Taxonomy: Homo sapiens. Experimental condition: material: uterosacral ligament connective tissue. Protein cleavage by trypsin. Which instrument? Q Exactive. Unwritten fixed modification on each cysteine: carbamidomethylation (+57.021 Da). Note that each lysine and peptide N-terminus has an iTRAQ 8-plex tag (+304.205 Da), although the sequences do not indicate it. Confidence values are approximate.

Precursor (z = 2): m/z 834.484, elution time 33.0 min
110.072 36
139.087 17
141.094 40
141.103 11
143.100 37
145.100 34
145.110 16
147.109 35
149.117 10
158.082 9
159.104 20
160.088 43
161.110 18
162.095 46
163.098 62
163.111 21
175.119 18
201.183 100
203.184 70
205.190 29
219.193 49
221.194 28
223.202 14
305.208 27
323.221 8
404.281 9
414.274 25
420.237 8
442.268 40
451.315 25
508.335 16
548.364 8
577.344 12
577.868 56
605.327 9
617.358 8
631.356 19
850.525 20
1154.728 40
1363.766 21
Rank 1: HYGGLTGLNK
Reliability: very likely
Close rivals: nothing close
Formula: C61[13C]14H122N20[15N]2O20
Calculated monoisotopic mass: 1666.9616 Da
Matched intensity: 13%
Order not fixed by the main ion series: G3-N9
Fragment matches: 110.07 imm H, 414.27 a1, 442.27 b1, 451.32 y1, 577.34 a2, 605.33 b2